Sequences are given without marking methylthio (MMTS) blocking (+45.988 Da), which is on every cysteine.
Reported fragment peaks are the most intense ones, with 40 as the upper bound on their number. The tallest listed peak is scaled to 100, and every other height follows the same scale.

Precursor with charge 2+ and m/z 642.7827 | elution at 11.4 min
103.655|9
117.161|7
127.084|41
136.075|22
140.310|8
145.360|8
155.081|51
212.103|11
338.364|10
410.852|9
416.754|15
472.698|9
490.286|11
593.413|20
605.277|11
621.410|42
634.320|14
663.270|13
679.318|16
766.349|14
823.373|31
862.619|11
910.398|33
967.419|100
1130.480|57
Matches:
1) GPYGSGSGWSSSR | firm
PTMs: none; Calculated monoisotopic mass: 1283.5531 Da; Matched intensity: 66%; Bond coverage: 7 of 12; Organism: Homo sapiens; Precursor neutral mass: 1283.551 Da; Specificity: one end was not made by the enzyme
What each peak is:
103.655|9 [?]
117.161|7 [?]
127.084|41 [a2]
136.075|22 [imm Y]
140.310|8 [?]
145.360|8 [?]
155.081|51 [b2]
212.103|11 [?]
338.364|10 [?]
410.852|9 [?]
416.754|15 [?]
472.698|9 [?]
490.286|11 [?]
593.413|20 [?]
605.277|11 [?]
621.410|42 [?]
634.320|14 [?]
663.270|13 [b8]
679.318|16 [y6]
766.349|14 [y7]
823.373|31 [y8]
862.619|11 [?]
910.398|33 [y9]
967.419|100 [y10]
1130.480|57 [y11]

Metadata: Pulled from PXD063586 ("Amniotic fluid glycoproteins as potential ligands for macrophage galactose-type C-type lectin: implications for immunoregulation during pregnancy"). The sample is from Homo sapiens. Recorded for this sample: material: amniotic fluid. The peptides result from digestion with trypsin. Instrument = Orbitrap Exploris 480.